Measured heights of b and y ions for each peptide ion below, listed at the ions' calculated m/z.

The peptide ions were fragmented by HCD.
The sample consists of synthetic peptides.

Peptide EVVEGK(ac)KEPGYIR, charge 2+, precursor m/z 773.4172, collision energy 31
175.119 (18) (y1)
229.118 (54) (b2)
288.203 (6) (y2)
328.187 (15) (b3)
457.229 (6) (b4)
508.288 (2) (y4)
514.251 (3) (b5)
516.795 (7) (y8^2+)
545.306 (37) (y9^2+)
605.341 (100) (y5)
609.828 (43) (y10^2+)
659.362 (72) (y11^2+)
684.356 (7) (b6)
708.896 (13) (y12^2+)
734.383 (47) (y6)
812.451 (3) (b7)
862.478 (56) (y7)
941.494 (18) (b8)
1032.584 (14) (y8)
1089.605 (61) (y9)
1218.648 (54) (y10)
1317.716 (22) (y11)
1371.715 (2) (b12)

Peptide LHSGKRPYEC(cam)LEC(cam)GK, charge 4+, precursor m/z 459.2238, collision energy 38
147.113 (21) (y1)
182.586 (1) (y3^2+)
204.134 (52) (y2)
251.150 (100) (b2)
338.182 (11) (b3)
340.204 (2) (b6^2+)
356.858 (2) (b9^3+)
364.165 (69) (y3)
395.204 (6) (b4)
410.201 (3) (b10^3+)
470.262 (5) (b8^2+)
493.208 (49) (y4)
534.783 (13) (b9^2+)
544.254 (6) (b13^3+)
574.268 (2) (y14^3+)
606.292 (21) (y5)
614.798 (10) (b10^2+)
671.340 (2) (b11^2+)
679.400 (2) (b6)
766.322 (4) (y6)
1068.558 (2) (b9)

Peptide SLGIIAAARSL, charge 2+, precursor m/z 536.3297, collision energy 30
201.123 (24) (b2)
219.134 (3) (y2)
258.145 (54) (b3)
351.219 (3) (y7^2+)
371.229 (24) (b4)
375.235 (3) (y3)
446.272 (12) (y4)
484.313 (5) (b5)
517.309 (30) (y5)
588.346 (75) (y6)
701.430 (100) (y7)
814.515 (7) (y8)
853.525 (2) (b9)
871.536 (54) (y9)

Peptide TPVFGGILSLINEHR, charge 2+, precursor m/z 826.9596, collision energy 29
175.119 (21) (y1)
199.108 (53) (b2)
298.176 (96) (b3)
312.178 (34) (y2)
441.220 (9) (y3)
445.245 (43) (b4)
491.277 (3) (y8^2+)
502.266 (16) (b5)
547.819 (1) (y9^2+)
555.263 (34) (y4)
559.287 (19) (b6)
576.330 (5) (y10^2+)
604.841 (10) (y11^2+)
668.347 (32) (y5)
672.372 (34) (b7)
678.375 (43) (y12^2+)
727.909 (19) (y13^2+)
776.436 (48) (y14^2+)
781.432 (26) (y6)
785.456 (15) (b8)
868.464 (78) (y7)
872.488 (4) (b9)
981.548 (86) (y8)
985.572 (4) (b10)
1094.632 (17) (y9)
1098.656 (3) (b11)
1151.653 (37) (y10)
1208.675 (100) (y11)
1341.741 (3) (b13)
1355.743 (78) (y12)
1454.811 (19) (y13)
1478.800 (3) (b14)

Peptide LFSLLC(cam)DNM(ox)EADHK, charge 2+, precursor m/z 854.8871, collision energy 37
147.113 (11) (y1)
261.160 (100) (b2)
284.172 (89) (y2)
348.192 (79) (b3)
399.199 (17) (y3)
461.276 (9) (b4)
470.236 (23) (y4)
568.211 (4) (y9^2+)
599.278 (17) (y5)
624.753 (2) (y10^2+)
746.314 (4) (y6)
860.357 (9) (y7)
975.384 (12) (y8)
1135.414 (20) (y9)
1248.498 (12) (y10)

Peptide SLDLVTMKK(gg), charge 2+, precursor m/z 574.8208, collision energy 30
201.123 (78) (b2)
261.156 (19) (y1)
316.150 (100) (b3)
389.251 (53) (y2)
417.249 (15) (y6^2+)
429.234 (37) (b4)
520.291 (22) (y3)
528.303 (7) (b5)
621.339 (98) (y4)
720.407 (79) (y5)
833.491 (31) (y6)
948.518 (88) (y7)

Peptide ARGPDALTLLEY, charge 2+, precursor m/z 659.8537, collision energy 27
182.081 (24) (y1)
228.146 (1) (b2)
311.124 (16) (y2)
341.188 (2) (b7^2+)
391.711 (16) (b8^2+)
424.208 (9) (y3)
448.253 (30) (b9^2+)
497.247 (6) (b5)
504.795 (20) (b10^2+)
537.292 (3) (y4)
568.284 (5) (b6)
569.317 (9) (b11^2+)
638.340 (1) (y5)
681.368 (19) (b7)
782.416 (41) (b8)
895.500 (100) (b9)
1008.584 (84) (b10)
1137.626 (27) (b11)

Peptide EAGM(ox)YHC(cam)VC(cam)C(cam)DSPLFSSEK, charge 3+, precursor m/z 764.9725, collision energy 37
147.113 (35) (y1)
201.087 (10) (b2)
258.108 (9) (b3)
276.155 (17) (y2)
363.187 (45) (y3)
404.216 (21) (y7^2+)
450.219 (88) (y4)
597.288 (99) (y5)
705.266 (6) (b6)
710.372 (38) (y6)
807.425 (100) (y7)
863.355 (3) (y14^2+)
865.297 (6) (b7)
894.457 (40) (y8)
964.365 (8) (b8)
1009.484 (18) (y9)
1124.396 (2) (b9)
1169.514 (13) (y10)
1329.545 (8) (y11)
1428.613 (3) (y12)
1588.644 (4) (y13)